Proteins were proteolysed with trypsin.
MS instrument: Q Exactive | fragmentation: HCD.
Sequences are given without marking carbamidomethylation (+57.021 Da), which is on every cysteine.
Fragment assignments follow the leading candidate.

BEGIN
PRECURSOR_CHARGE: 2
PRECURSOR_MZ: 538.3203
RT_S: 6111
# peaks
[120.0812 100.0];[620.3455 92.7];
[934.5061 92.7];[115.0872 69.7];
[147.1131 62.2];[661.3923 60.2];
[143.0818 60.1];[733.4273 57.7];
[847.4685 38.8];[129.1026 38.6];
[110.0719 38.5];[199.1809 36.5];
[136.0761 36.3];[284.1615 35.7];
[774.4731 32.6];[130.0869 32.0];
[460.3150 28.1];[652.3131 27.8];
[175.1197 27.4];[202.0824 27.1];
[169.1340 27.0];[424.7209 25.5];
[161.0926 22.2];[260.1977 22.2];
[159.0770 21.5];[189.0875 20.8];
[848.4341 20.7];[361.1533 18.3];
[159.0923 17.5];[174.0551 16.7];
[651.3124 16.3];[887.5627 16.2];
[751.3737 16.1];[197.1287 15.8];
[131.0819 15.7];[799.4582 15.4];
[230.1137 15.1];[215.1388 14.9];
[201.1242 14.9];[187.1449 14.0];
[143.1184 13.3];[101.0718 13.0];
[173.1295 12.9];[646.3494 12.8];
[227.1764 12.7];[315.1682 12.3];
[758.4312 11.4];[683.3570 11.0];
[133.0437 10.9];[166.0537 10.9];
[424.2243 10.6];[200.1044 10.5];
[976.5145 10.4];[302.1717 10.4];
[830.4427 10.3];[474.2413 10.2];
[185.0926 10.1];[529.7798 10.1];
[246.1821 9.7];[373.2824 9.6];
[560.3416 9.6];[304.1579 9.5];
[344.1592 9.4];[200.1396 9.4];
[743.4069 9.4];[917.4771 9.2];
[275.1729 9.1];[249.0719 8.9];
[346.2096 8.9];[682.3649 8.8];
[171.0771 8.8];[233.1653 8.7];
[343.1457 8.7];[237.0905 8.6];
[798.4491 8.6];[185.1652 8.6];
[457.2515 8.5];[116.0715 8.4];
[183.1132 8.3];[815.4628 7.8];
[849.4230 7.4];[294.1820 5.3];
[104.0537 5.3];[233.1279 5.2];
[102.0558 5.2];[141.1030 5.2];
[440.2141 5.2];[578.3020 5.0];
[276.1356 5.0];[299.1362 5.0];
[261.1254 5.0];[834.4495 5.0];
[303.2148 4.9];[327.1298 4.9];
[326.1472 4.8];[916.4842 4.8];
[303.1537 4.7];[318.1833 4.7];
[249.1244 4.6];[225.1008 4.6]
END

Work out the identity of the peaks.
147.11,y1
275.17,y2
346.21,y3
560.34,y5
661.39,y6
774.47,y7
887.56,y8
189.09,b2
302.17,b3
129.10,y1-H2O
130.09,y1-NH3
171.08,b2-H2O
284.16,b3-H2O
161.09,a2
101.07,imm Q

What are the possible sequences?
TSLITTLAQK [99%]